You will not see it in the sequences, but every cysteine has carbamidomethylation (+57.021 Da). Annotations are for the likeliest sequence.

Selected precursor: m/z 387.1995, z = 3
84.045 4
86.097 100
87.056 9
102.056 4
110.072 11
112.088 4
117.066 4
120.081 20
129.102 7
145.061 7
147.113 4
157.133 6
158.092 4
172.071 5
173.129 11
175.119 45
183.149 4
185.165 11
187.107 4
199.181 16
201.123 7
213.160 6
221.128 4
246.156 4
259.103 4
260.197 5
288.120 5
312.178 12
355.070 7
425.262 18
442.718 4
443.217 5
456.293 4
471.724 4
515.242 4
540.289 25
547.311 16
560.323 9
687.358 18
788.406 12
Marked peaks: 175.119 is y1 | 312.178 is y2 | 425.262 is y3 | 540.289 is y4 | 687.358 is y5 | 788.406 is y6 | 201.123 is b2 | 158.092 is y1-NH3 | 442.718 is y7-H2O++ | 443.217 is y7-NH3++ | 471.724 is y8-NH3++ | 515.242 is y9-NH3++ | 173.129 is a2 | 117.066 is int SG-CO | 145.061 is int SG | 172.071 is int GN | 259.103 is int SGN | 86.097 is Imm-L/I | 87.056 is Imm-N | 110.072 is Imm-H | 112.088 is Imm-R-NH3 | 120.081 is Imm-F
Best candidate: LSGNTFDLHR, almost certain
PTMs: none; Calculated monoisotopic mass: 1158.5782 Da; Intensity explained: 74%; Bond coverage: 7 of 9; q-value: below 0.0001; Protein: DSBA-like thioredoxin domain-containing protein (FRAAL4029, Q0RIJ7); Position in protein: 91-100

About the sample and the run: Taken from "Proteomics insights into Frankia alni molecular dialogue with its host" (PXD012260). The sample material stems from Frankia alni ACN14a. Sample conditions: strain: ACN14a. Proteolysis was carried out with trypsin. For these measurements the instrument was Q Exactive.